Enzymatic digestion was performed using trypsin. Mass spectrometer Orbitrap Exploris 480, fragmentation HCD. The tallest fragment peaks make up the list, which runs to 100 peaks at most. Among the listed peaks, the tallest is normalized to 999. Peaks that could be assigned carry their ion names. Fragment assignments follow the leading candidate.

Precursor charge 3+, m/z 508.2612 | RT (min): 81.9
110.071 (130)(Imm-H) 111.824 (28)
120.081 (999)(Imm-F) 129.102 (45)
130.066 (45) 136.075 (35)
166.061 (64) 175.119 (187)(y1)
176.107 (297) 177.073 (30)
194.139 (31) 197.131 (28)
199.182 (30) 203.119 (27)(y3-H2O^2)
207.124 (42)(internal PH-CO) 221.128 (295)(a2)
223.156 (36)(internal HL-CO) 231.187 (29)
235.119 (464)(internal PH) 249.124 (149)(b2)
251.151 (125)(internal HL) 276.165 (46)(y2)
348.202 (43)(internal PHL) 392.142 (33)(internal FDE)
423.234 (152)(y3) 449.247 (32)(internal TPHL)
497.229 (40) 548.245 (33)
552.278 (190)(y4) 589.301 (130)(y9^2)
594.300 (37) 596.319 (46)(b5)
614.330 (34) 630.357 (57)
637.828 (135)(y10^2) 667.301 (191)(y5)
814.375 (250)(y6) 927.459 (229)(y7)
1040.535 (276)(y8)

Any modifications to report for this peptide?
No modification to report.

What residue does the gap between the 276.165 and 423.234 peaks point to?
A difference of 147.069 is observed; it matches phenylalanine (F), residue mass 147.068.

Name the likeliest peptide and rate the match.
FTPHLIFDEFTR [99%]

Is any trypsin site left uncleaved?
Zero.

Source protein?
DUF2062 domain-containing protein (Pden_1399, A1B1V6), residues 115 to 126.

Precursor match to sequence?
By calculation the m/z is 508.2611, which means an error of +0.1 ppm.

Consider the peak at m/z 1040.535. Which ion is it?
Peak m/z 1040.535 -> y8: the last 8 residues (LIFDEFTR), charge 1+.